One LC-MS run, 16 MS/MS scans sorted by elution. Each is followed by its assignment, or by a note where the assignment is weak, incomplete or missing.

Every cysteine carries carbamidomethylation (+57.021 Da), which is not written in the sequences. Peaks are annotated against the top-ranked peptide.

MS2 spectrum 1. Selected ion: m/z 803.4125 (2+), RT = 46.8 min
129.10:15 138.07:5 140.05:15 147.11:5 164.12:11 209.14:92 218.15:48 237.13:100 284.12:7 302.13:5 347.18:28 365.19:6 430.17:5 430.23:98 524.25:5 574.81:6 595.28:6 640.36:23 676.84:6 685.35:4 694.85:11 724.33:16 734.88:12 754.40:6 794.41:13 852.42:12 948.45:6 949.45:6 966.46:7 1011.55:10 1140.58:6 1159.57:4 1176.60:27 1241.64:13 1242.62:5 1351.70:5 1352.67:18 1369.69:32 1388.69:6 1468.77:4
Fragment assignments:
| m/z | ion |
|---|---|
| 129.10 | y1-H2O |
| 147.11 | y1 |
| 209.14 | a2 |
| 218.15 | y2 |
| 237.13 | b2 |
| 284.12 | int(PDA) |
| 347.18 | b3-H2O |
| 365.19 | b3 |
| 430.23 | y4 |
| 595.28 | b5 |
| 640.36 | y6 |
| 676.84 | y12-NH3++ |
| 685.35 | y12++ |
| 694.85 | b12++ |
| 724.33 | b6 |
| 734.88 | y13++ |
| 754.40 | y7 |
| 794.41 | prec-H2O++ |
| 852.42 | b7 |
| 948.45 | b8-H2O |
| 949.45 | b8-NH3 |
| 966.46 | b8 |
| 1011.55 | y9 |
| 1140.58 | y10 |
| 1159.57 | b10-NH3 |
| 1176.60 | b10 |
| 1241.64 | y11 |
| 1351.70 | y12-H2O |
| 1352.67 | y12-NH3 |
| 1369.69 | y12 |
| 1388.69 | b12 |
| 1468.77 | y13 |
What it could be:
1. HVQTEEKNPLPDAK (confidence 99%)
Calculated mass: 1604.8158 Da | Intensity explained: 92% | Bonds covered: 11 of 13 | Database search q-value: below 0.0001 | Protein: Thypedin (NEMVEDRAFT_v1g238389, A7RHW3)

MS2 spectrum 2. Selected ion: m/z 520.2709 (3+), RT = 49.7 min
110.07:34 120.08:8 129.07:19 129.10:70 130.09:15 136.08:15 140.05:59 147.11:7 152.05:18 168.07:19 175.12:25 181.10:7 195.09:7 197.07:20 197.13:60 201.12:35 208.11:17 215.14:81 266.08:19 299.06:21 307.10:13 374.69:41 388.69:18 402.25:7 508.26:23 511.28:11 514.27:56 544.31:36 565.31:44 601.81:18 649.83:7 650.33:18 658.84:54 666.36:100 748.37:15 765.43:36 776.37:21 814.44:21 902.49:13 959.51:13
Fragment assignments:
| m/z | ion |
|---|---|
| 110.07 | imm(H) |
| 136.08 | imm(Y) |
| 175.12 | y1 |
| 195.09 | int(GH) |
| 201.12 | int(VT) |
| 215.14 | a2 |
| 388.69 | b7-H2O++ |
| 402.25 | y3 |
| 514.27 | prec-H2O+++ |
| 544.31 | y9++ |
| 565.31 | y4 |
| 601.81 | y10++ |
| 649.83 | y11-H2O++ |
| 650.33 | y11-NH3++ |
| 658.84 | y11++ |
| 666.36 | y5 |
| 765.43 | y6 |
| 776.37 | b7-H2O |
| 902.49 | y7 |
| 959.51 | y8 |
What it could be:
1. EINDKGHVTYNLR (confidence 99%)
Calculated mass: 1557.7900 Da | Intensity explained: 57% | Bonds covered: 10 of 12 | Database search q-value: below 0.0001 | Protein: Dipeptidyl peptidase 3 (dpp3, A7RZW4)

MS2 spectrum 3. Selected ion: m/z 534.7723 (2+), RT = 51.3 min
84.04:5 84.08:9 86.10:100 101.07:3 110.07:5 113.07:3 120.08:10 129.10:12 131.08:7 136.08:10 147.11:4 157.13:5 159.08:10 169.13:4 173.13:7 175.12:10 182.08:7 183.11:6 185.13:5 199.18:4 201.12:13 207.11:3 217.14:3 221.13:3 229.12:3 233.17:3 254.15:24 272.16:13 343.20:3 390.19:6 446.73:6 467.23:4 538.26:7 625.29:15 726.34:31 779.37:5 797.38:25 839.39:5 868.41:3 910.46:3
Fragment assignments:
| m/z | ion |
|---|---|
| 84.04 | imm(E-H2O) |
| 86.10 | imm(L/I) |
| 131.08 | a2 |
| 136.08 | imm(Y) |
| 157.13 | int(LA-CO) |
| 159.08 | b2 |
| 173.13 | int(SL-CO) |
| 175.12 | y1 |
| 183.11 | int(SL-H2O) |
| 185.13 | int(LA) |
| 201.12 | int(SL) |
| 254.15 | b3-H2O |
| 272.16 | b3 |
| 343.20 | b4 |
| 390.19 | y7-H2O++ |
| 446.73 | y8-H2O++ |
| 467.23 | y3 |
| 538.26 | y4 |
| 625.29 | y5 |
| 726.34 | y6 |
| 779.37 | y7-H2O |
| 797.38 | y7 |
| 910.46 | y8 |
What it could be:
1. ASLATSAYER (confidence 99%)
Calculated mass: 1067.5247 Da | Intensity explained: 79% | Bonds covered: 7 of 9 | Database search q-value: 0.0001 | Protein: BRO1 domain-containing protein (NEMVEDRAFT_v1g181204, A7RRP2)

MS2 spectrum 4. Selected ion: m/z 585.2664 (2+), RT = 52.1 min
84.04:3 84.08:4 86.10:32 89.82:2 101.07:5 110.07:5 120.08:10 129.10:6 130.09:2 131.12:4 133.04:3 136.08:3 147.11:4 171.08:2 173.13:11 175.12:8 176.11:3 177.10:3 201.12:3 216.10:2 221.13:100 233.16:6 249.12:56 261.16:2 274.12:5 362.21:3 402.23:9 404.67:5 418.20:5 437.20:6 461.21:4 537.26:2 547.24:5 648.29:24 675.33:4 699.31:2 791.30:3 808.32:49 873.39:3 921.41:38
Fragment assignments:
| m/z | ion |
|---|---|
| 84.04 | imm(E-H2O) |
| 86.10 | imm(L/I) |
| 120.08 | imm(F) |
| 133.04 | imm(C(cam)) |
| 175.12 | y1 |
| 221.13 | a2 |
| 233.16 | int(FI-CO) |
| 249.12 | b2 |
| 261.16 | int(FI) |
| 274.12 | int(IC) |
| 362.21 | b3 |
| 404.67 | y6++ |
| 418.20 | y3 |
| 461.21 | y7++ |
| 547.24 | y4 |
| 648.29 | y5 |
| 791.30 | y6-NH3 |
| 808.32 | y6 |
| 921.41 | y7 |
What it could be:
1. TFICTENER (confidence 99%)
Calculated mass: 1168.5183 Da | Intensity explained: 81% | Bonds covered: 6 of 8 | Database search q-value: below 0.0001 | Protein: phosphoenolpyruvate carboxykinase (GTP) (NEMVEDRAFT_v1g103590, A7S418)

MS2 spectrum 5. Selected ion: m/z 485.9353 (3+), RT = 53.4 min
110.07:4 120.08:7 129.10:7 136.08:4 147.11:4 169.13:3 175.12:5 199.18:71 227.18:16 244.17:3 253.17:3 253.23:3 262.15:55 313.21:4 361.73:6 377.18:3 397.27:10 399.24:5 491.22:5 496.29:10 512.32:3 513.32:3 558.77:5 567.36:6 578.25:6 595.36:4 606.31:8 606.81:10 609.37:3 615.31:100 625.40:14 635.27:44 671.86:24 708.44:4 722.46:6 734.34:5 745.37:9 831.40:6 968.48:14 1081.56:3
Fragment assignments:
| m/z | ion |
|---|---|
| 175.12 | y1 |
| 199.18 | a2 |
| 227.18 | b2 |
| 262.15 | y2 |
| 313.21 | b5++ |
| 361.73 | b6++ |
| 377.18 | y3 |
| 399.24 | int(LRE) |
| 491.22 | y4 |
| 496.29 | int(LREP) |
| 512.32 | int(ILRE) |
| 558.77 | y10++ |
| 578.25 | y5 |
| 606.31 | y11-H2O++ |
| 606.81 | y11-NH3++ |
| 615.31 | y11++ |
| 625.40 | b5 |
| 635.27 | y6 |
| 671.86 | y12++ |
| 734.34 | y7 |
| 831.40 | y8 |
What it could be:
1. LILREPVGSNDSR (confidence 99%)
Calculated mass: 1454.7841 Da | Intensity explained: 80% | Bonds covered: 11 of 12 | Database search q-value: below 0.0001 | Protein: Anamorsin homolog (v1g167244, A7S710)

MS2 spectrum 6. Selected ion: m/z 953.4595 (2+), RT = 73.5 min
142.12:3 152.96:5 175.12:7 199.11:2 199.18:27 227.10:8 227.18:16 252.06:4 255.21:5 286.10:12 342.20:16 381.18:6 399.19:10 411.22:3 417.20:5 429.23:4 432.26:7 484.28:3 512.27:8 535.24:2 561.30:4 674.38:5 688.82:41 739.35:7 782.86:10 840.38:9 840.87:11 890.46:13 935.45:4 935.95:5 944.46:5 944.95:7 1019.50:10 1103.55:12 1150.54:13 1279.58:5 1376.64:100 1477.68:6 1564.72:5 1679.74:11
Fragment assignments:
| m/z | ion |
|---|---|
| 175.12 | y1 |
| 199.11 | int(TP) |
| 199.18 | a2 |
| 227.10 | int(PE) |
| 227.18 | b2 |
| 342.20 | b3 |
| 411.22 | b4-H2O |
| 417.20 | int(IDST) |
| 429.23 | b4 |
| 432.26 | y3 |
| 512.27 | b5-H2O |
| 561.30 | y4 |
| 674.38 | y5 |
| 688.82 | y11++ |
| 739.35 | y12++ |
| 782.86 | y13++ |
| 840.38 | y14++ |
| 890.46 | y7 |
| 944.46 | prec-H2O++ |
| 944.95 | prec-NH3++ |
| 1019.50 | y8 |
| 1150.54 | y9 |
| 1279.58 | y10 |
| 1376.64 | y11 |
| 1477.68 | y12 |
| 1564.72 | y13 |
| 1679.74 | y14 |
What it could be:
1. LIDSTPEMESEIEKER (confidence 99%)
Calculated mass: 1904.9037 Da | Intensity explained: 81% | Bonds covered: 12 of 15 | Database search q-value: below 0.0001 | Protein: ATP synthase-coupling factor 6, mitochondrial (NEMVEDRAFT_v1g248032, A7SY16)

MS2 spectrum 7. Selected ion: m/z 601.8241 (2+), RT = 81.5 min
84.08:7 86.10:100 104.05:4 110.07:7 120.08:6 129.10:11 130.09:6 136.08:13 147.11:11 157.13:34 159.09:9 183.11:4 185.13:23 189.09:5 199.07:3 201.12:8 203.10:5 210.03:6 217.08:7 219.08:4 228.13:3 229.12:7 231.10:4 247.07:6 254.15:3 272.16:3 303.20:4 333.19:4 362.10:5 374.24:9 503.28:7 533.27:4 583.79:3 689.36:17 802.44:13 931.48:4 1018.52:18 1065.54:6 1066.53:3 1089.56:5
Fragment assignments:
| m/z | ion |
|---|---|
| 84.08 | imm(K-NH3) |
| 86.10 | imm(L/I) |
| 129.10 | y1-H2O |
| 130.09 | y1-NH3 |
| 147.11 | y1 |
| 157.13 | a2 |
| 159.09 | imm(W) |
| 185.13 | b2 |
| 189.09 | int(SE-CO) |
| 199.07 | int(SE-H2O) |
| 217.08 | int(SE) |
| 228.13 | int(AGV) |
| 254.15 | b3-H2O |
| 272.16 | b3 |
| 303.20 | y3 |
| 374.24 | y4 |
| 503.28 | y5 |
| 689.36 | y6 |
| 802.44 | y7 |
| 931.48 | y8 |
| 1018.52 | y9 |
| 1089.56 | y10 |
What it could be:
1. LASELWEAGVK (confidence 99%)
Calculated mass: 1201.6343 Da | Intensity explained: 75% | Bonds covered: 9 of 10 | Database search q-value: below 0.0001 | Protein: histidine--tRNA ligase (NEMVEDRAFT_v1g185216, A7S3F9)

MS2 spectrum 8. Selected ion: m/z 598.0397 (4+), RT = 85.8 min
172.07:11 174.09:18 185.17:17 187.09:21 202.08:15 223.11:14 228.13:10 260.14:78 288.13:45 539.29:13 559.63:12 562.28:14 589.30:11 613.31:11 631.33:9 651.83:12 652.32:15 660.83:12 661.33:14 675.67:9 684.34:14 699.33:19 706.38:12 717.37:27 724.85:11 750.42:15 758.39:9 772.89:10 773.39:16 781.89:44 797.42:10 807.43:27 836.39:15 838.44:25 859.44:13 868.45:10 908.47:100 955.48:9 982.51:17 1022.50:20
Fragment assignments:
| m/z | ion |
|---|---|
| 174.09 | a2 |
| 202.08 | b2 |
| 539.29 | y8++ |
| 562.28 | y4 |
| 651.83 | y10-H2O++ |
| 652.32 | y10-NH3++ |
| 660.83 | y10++ |
| 661.33 | y10++ isotope |
| 675.67 | y16+++ |
| 699.33 | y5 |
| 717.37 | y11++ |
| 772.89 | y12-H2O++ |
| 773.39 | y12-NH3++ |
| 781.89 | y12++ |
| 836.39 | y6 |
| 838.44 | y13++ |
| 955.48 | y15++ |
What it could be:
1. NSYDSFIELQDKLHHNLCR (confidence 99%)
Calculated mass: 2388.1281 Da | Intensity explained: 37% | Bonds covered: 11 of 18 | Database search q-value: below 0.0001 | Protein: Phenylalanine--tRNA ligase beta subunit (NEMVEDRAFT_v1g188942, A7SEN4)
Likely co-fragmented peptide: IGGVQDTVYTEGLHFR (3+), giving b3 228.13, y6 758.39, y7 859.44, y8 1022.50

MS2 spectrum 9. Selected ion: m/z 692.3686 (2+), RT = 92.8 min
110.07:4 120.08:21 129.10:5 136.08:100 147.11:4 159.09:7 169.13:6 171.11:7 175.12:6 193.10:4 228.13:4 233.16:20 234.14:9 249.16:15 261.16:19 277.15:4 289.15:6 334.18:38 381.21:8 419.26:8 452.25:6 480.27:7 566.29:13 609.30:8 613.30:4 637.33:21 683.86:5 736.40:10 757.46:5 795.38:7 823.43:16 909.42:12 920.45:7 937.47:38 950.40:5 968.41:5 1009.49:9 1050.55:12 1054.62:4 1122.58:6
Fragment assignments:
| m/z | ion |
|---|---|
| 120.08 | imm(F) |
| 129.10 | y1-H2O |
| 136.08 | imm(Y) |
| 147.11 | y1 |
| 171.11 | b2 |
| 228.13 | int(IN) |
| 234.14 | y2 |
| 249.16 | int(YI-CO) |
| 277.15 | int(YI) |
| 334.18 | b3 |
| 381.21 | y3 |
| 452.25 | y4 |
| 566.29 | y5 |
| 637.33 | y6 |
| 736.40 | y7 |
| 823.43 | y8 |
| 920.45 | y9-NH3 |
| 937.47 | y9 |
| 1050.55 | y10 |
What it could be:
1. LGYINSVANAFSK (confidence 99%)
Calculated mass: 1382.7194 Da | Intensity explained: 68% | Bonds covered: 11 of 12 | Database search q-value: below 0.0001 | Protein: Oligomycin sensitivity conferral protein (NEMVEDRAFT_v1g94346, A7RV43)

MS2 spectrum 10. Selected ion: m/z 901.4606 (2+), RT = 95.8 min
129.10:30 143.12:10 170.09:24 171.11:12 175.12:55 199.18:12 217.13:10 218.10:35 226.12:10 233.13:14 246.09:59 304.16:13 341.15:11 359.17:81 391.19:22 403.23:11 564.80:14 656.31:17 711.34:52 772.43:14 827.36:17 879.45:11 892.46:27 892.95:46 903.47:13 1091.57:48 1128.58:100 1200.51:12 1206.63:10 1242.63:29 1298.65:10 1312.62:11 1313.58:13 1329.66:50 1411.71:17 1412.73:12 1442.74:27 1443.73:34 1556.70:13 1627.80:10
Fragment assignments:
| m/z | ion |
|---|---|
| 175.12 | y1 |
| 304.16 | y2 |
| 391.19 | y3 |
| 711.34 | b7 |
| 892.46 | prec-H2O++ |
| 892.95 | prec-NH3++ |
| 1091.57 | y9 |
| 1411.71 | b13 |
| 1627.80 | b15 |
What it could be:
1. GPVREGDMLTLLESER (confidence 90%)
Calculated mass: 1800.9040 Da | Intensity explained: 29% | Bonds covered: 4 of 15 | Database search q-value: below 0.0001 | Protein: Small ribosomal subunit protein eS28 (NEMVEDRAFT_v1g149719, A7T856)
Likely co-fragmented peptide: NMILSNPQMQQLVER (2+), giving b2 246.09, b3 359.17, y3 403.23, y6 772.43, y7 903.47, y9 1128.58, y10 1242.63, y11 1329.66, y12 1442.74

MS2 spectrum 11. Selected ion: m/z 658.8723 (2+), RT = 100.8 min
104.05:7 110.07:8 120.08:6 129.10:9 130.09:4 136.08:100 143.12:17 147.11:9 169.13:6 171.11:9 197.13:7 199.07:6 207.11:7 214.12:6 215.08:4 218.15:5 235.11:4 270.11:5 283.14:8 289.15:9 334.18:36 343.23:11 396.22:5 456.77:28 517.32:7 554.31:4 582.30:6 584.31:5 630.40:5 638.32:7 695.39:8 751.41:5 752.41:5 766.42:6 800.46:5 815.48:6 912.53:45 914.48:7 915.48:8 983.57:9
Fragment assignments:
| m/z | ion |
|---|---|
| 129.10 | y1-H2O |
| 130.09 | y1-NH3 |
| 136.08 | imm(Y) |
| 143.12 | a2 |
| 147.11 | y1 |
| 171.11 | b2 |
| 207.11 | int(YA-CO) |
| 218.15 | y2 |
| 235.11 | int(YA) |
| 283.14 | int(PGQ) |
| 334.18 | b3 |
| 396.22 | int(PGQL) |
| 456.77 | y8++ |
| 517.32 | y4 |
| 582.30 | int(PGQLW) |
| 630.40 | y5 |
| 695.39 | int(PGQLWL) |
| 815.48 | y7 |
| 912.53 | y8 |
| 983.57 | y9 |
What it could be:
1. GLYAPGQLWLAK (confidence 99%)
Calculated mass: 1315.7289 Da | Intensity explained: 72% | Bonds covered: 8 of 11 | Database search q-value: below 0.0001 | Protein: Signal peptidase complex catalytic subunit SEC11 (NEMVEDRAFT_v1g166728, A7S5L9)

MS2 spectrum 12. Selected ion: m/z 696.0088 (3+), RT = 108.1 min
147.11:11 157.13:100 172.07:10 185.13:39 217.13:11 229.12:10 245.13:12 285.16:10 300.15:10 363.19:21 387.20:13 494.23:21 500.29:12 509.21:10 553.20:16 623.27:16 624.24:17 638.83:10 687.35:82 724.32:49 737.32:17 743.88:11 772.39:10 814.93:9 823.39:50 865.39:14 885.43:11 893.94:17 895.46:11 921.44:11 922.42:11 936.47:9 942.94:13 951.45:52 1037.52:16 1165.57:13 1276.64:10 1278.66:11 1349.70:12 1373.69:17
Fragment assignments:
| m/z | ion |
|---|---|
| 147.11 | y1 |
| 157.13 | a2 |
| 185.13 | b2 |
| 229.12 | int(LD) |
| 300.15 | b3 |
| 363.19 | y3 |
| 494.23 | y4 |
| 623.27 | y5 |
| 724.32 | y6 |
| 737.32 | b8 |
| 743.88 | y13++ |
| 772.39 | y14++ |
| 823.39 | y7 |
| 885.43 | y17-NH3++ |
| 893.94 | y17++ |
| 921.44 | b10 |
| 936.47 | y8 |
| 942.94 | y18-NH3++ |
| 951.45 | y18++ |
| 1037.52 | y9 |
| 1165.57 | y10 |
| 1278.66 | y11 |
| 1349.70 | y12 |
What it could be:
1. ALDGADGHAIQTLVTEMSEK (confidence 99%)
Calculated mass: 2085.0048 Da | Intensity explained: 66% | Bonds covered: 15 of 19 | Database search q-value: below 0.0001 | Protein: NADH-ubiquinone oxidoreductase 75 kDa subunit, mitochondrial (NEMVEDRAFT_v1g226219, A7RI03)

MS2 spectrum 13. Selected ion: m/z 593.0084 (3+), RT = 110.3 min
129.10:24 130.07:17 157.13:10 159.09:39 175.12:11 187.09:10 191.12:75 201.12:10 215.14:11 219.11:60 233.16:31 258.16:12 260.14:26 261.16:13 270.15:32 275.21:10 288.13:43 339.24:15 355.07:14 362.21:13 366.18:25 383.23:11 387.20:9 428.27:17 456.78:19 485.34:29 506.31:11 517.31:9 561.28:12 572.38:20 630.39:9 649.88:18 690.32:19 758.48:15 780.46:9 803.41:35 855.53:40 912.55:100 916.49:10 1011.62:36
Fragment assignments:
| m/z | ion |
|---|---|
| 129.10 | y1-H2O |
| 159.09 | imm(W) |
| 191.12 | a2 |
| 215.14 | int(IT) |
| 219.11 | b2 |
| 233.16 | int(FI-CO) |
| 260.14 | int(TW-CO) |
| 261.16 | int(FI) |
| 275.21 | y2 |
| 288.13 | int(TW) |
| 339.24 | int(PLK) |
| 362.21 | int(FIT) |
| 366.18 | b3 |
| 387.20 | int(TWV) |
| 428.27 | y8++ |
| 456.78 | y9++ |
| 485.34 | y4 |
| 506.31 | y10++ |
| 572.38 | y5 |
| 649.88 | y12++ |
| 758.48 | y7 |
| 855.53 | y8 |
| 912.55 | y9 |
| 1011.62 | y10 |
What it could be:
1. FAFITWVGPSVSPLKK (confidence 99%)
Calculated mass: 1775.9974 Da | Intensity explained: 75% | Bonds covered: 10 of 15 | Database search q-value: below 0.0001 | Protein: Coactosin-like protein (NEMVEDRAFT_v1g170922, A7SI89)

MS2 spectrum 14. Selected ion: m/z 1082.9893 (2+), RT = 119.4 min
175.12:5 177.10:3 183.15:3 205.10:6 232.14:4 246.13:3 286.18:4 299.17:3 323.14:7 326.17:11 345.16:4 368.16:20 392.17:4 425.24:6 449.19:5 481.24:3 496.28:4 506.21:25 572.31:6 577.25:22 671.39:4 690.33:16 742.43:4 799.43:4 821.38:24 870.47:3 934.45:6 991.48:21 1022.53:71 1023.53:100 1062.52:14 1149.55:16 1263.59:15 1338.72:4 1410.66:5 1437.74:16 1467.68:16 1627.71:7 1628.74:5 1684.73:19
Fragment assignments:
| m/z | ion |
|---|---|
| 175.12 | y1 |
| 177.10 | a2 |
| 205.10 | b2 |
| 232.14 | y2 |
| 299.17 | int(LAGG) |
| 368.16 | b3 |
| 392.17 | y3 |
| 449.19 | y4 |
| 481.24 | b4 |
| 506.21 | y5 |
| 577.25 | y6 |
| 690.33 | y7 |
| 821.38 | y8 |
| 934.45 | y9 |
| 991.48 | y10 |
| 1062.52 | y11 |
| 1149.55 | y12 |
| 1263.59 | y13 |
| 1410.66 | y14 |
| 1467.68 | y15 |
| 1627.71 | y16 |
| 1684.73 | y17 |
What it could be:
1. GFYLGCGFNSAGIMLAGGCGR (confidence 99%)
Calculated mass: 2163.9652 Da | Intensity explained: 50% | Bonds covered: 19 of 20 | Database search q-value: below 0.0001 | Protein: Sarcosine dehydrogenase, mitochondrial (NEMVEDRAFT_v1g174872, A7SVT6)

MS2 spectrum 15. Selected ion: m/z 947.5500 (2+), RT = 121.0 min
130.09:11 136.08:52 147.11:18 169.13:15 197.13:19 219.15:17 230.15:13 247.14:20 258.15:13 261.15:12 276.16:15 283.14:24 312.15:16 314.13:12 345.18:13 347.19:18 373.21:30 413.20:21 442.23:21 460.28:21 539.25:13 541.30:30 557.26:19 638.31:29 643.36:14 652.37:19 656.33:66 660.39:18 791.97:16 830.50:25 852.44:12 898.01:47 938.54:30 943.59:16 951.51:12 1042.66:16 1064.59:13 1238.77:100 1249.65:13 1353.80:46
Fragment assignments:
| m/z | ion |
|---|---|
| 130.09 | y1-NH3 |
| 147.11 | y1 |
| 169.13 | a2 |
| 197.13 | b2 |
| 230.15 | int(TK) |
| 258.15 | y2-H2O |
| 276.16 | y2 |
| 312.15 | b3 |
| 314.13 | int(PDT) |
| 345.18 | int(DTK) |
| 347.19 | y3 |
| 413.20 | b4 |
| 442.23 | int(PDTK) |
| 460.28 | y4 |
| 541.30 | b5 |
| 557.26 | int(PDTKD) |
| 638.31 | b6-H2O |
| 643.36 | y6-NH3 |
| 652.37 | b13-H2O++ |
| 656.33 | b6 |
| 660.39 | y6 |
| 791.97 | y15++ |
| 830.50 | y8 |
| 852.44 | b8 |
| 898.01 | y17++ |
| 938.54 | prec-H2O++ |
| 943.59 | y9 |
| 951.51 | b9 |
| 1042.66 | y10 |
| 1064.59 | b10 |
| 1238.77 | y12 |
| 1353.80 | y13 |
What it could be:
1. VPDTKDPVVLAVSILAEK (confidence 99%)
Calculated mass: 1893.0823 Da | Intensity explained: 81% | Bonds covered: 14 of 17 | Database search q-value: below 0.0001 | Protein: Uncharacterized protein (NEMVEDRAFT_v1g233881, A7RFJ9)

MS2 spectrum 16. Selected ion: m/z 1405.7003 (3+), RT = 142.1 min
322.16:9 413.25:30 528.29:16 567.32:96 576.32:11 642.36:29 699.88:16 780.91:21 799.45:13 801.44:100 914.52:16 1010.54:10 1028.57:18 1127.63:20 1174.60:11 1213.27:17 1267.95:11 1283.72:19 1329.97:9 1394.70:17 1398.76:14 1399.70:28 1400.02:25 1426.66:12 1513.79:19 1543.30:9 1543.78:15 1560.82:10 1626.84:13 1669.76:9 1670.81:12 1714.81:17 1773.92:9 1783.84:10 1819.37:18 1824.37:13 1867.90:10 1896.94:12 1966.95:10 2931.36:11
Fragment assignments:
| m/z | ion |
|---|---|
| 528.29 | y5 |
| 780.91 | y15++ |
| 799.45 | y8 |
| 1174.60 | y22++ |
| 1399.70 | prec-H2O+++ |
| 1400.02 | prec-NH3+++ |
| 1543.30 | y28++ |
| 1543.78 | y15-NH3 |
| 1560.82 | y15 |
| 1867.90 | b16 |
What it could be:
1. [-17.0265]-QWQSTNTSLTPHNLIYPLFISDDPDGLEHIASLPGQAR (confidence 60%)
2. something unlisted (confidence 40%)

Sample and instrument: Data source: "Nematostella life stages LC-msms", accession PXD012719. Organism(s): Nematostella vectensis. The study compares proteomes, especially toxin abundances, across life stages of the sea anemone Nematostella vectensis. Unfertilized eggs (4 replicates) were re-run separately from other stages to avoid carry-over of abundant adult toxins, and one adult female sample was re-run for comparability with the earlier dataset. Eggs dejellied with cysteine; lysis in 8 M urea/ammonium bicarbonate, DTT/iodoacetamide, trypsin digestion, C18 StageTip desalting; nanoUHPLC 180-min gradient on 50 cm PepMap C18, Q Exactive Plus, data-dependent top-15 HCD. The proteins had been digested by trypsin. The data were collected using HCD fragmentation.